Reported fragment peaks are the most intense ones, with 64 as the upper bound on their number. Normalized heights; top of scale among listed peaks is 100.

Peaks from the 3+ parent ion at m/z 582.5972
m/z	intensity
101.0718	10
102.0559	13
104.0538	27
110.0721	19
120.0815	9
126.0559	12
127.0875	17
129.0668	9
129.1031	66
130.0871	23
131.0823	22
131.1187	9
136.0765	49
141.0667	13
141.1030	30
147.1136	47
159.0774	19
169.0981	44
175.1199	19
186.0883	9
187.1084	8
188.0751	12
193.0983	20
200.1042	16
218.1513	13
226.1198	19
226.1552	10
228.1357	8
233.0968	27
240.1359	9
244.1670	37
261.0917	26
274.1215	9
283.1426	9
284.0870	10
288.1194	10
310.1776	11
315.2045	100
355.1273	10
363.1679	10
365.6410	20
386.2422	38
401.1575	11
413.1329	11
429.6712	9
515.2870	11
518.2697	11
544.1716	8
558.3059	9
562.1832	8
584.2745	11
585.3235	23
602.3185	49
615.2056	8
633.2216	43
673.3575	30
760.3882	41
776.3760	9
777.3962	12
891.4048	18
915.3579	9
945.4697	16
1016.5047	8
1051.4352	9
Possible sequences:
* MEEGDAPAGGASASEAPAK, probability 99%
Mods: none
Formula: C70H112N20O30S
Monoisotopic mass: 1744.7574 Da
Error: +7.1 ppm
Explained intensity: 65%
Cleavages seen: 14 of 18
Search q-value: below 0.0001
Source protein: dihydrolipoyllysine-residue succinyltransferase (KGD2, A0A1D8PTH3)
Species: Candida albicans
Fragment assignments:
101.0718	10	internal AG-CO
102.0559	13	imm(E)
104.0538	27	imm(M)
110.0721	19	unknown
120.0815	9	unknown
126.0559	12	unknown
127.0875	17	unknown
129.0668	9	internal AG
129.1031	66	y1-H2O
130.0871	23	y1-NH3
131.0823	22	internal AS-CO
131.1187	9	unknown
136.0765	49	unknown
141.0667	13	internal AS-H2O
141.1030	30	internal AP-CO
147.1136	47	y1
159.0774	19	internal AS
169.0981	44	internal AP
175.1199	19	unknown
186.0883	9	internal AGG
187.1084	8	unknown
188.0751	12	unknown
193.0983	20	unknown
200.1042	16	unknown
218.1513	13	y2
226.1198	19	internal PAG
226.1552	10	unknown
228.1357	8	unknown
233.0968	27	a2
240.1359	9	internal APA
244.1670	37	unknown
261.0917	26	b2
274.1215	9	unknown
283.1426	9	internal PAGG
284.0870	10	unknown
288.1194	10	internal ASE
310.1776	11	unknown
315.2045	100	y3
355.1273	10	unknown
363.1679	10	unknown
365.6410	20	unknown
386.2422	38	y4
401.1575	11	unknown
413.1329	11	unknown
429.6712	9	unknown
515.2870	11	y5
518.2697	11	unknown
544.1716	8	b5-H2O
558.3059	9	unknown
562.1832	8	b5
584.2745	11	unknown
585.3235	23	unknown
602.3185	49	y6
615.2056	8	b6-H2O
633.2216	43	b6
673.3575	30	y7
760.3882	41	y8
776.3760	9	unknown
777.3962	12	unknown
891.4048	18	unknown
915.3579	9	b10
945.4697	16	y11
1016.5047	8	y12
1051.4352	9	unknown
Likely also present: IC(cam)DSMGTPQR/2 at m/z 582.76, with 175.1199 (y1), 274.1215 (b2), 558.3059 (y5), 776.3760 (y7), 891.4048 (y8), 1051.4352 (y9)

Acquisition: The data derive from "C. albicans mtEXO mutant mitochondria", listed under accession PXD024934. Organism of origin: Candida albicans. Isolated mitochondria; filter-aided sample preparation with trypsin digestion on 30 kDa spin filters; LC-MS/MS on an LTQ Orbitrap Elite. Sample conditions: material: isolated mitochondria; extract: FASP trypsin digest. Proteins were cut into peptides with trypsin. Which instrument and fragmentation? LTQ Orbitrap Elite and HCD.